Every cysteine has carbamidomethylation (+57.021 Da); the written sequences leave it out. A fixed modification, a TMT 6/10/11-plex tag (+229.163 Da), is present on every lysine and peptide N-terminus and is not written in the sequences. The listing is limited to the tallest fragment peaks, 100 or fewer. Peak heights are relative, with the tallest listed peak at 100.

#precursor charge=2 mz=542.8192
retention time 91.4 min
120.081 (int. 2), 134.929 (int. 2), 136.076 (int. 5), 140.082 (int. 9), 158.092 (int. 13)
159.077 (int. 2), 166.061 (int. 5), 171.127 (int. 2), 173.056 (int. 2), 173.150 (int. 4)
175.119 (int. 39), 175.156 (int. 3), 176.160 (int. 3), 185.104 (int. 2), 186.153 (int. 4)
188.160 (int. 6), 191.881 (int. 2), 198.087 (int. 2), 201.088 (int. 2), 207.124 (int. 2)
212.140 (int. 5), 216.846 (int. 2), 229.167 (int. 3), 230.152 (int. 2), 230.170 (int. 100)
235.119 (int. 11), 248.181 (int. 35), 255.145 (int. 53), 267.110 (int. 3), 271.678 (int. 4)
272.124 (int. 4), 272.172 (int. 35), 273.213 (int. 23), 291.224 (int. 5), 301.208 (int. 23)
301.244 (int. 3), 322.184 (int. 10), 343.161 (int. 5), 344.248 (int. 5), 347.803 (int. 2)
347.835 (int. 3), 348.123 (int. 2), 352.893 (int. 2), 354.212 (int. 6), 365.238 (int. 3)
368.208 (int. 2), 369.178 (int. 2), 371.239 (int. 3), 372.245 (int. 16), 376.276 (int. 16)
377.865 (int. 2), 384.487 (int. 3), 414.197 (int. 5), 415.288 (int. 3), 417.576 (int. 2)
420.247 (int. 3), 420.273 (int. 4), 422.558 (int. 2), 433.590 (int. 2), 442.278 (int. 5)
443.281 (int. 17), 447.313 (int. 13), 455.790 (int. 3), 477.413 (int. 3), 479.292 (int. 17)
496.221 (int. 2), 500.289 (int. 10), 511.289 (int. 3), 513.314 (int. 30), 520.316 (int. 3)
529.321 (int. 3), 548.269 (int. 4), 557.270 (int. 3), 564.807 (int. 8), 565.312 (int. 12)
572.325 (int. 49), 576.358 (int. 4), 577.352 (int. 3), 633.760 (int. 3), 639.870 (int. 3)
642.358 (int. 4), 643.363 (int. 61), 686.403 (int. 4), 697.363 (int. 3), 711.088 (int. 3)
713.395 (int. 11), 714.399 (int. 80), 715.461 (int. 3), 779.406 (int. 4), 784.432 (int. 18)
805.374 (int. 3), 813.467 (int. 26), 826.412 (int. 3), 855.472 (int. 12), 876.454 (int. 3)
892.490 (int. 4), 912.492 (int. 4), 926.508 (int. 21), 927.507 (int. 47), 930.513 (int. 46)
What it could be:
1) AAAEAAVPR	0.99
Mods: only the fixed ones; Formula: C44[13C]4H82N13[15N]O14; Precursor error: -0.1 ppm; Matched intensity: 59%; Bond coverage: 8 of 8; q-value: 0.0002; Protein: NCK-interacting protein with SH3 domain (NCKIPSD, Q9NZQ3); Location: 302-310; Organism: Homo sapiens; Residues the ladder does not order: none
Marked peaks:
mz,ion
158.092,y1-NH3
175.119,y1
201.088,internal AE
230.170,cleaved tag
255.145,y2-NH3
272.124,internal AAE
272.172,y2
273.213,a1
301.208,b1
343.161,internal AAEA
344.248,a2
354.212,y3-NH3
371.239,y3
372.245,b2
415.288,a3
442.278,y4
443.281,b3
513.314,y5
572.325,b4
642.358,y6
643.363,b5
686.403,a6
713.395,y7
714.399,b6
784.432,y8
813.467,b7

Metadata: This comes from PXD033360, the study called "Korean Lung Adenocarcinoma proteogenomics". Sample organism: Homo sapiens. Experimental condition: material: lung tissue; clinical group: never-smoker lung adenocarcinoma without EGFR or ALK alteration; extract: tryptic peptides, high-pH reversed-phase fraction, global proteome; fraction: 24. Digestion protease: trypsin. The instrument was Q Exactive, and the fragmentation method was HCD.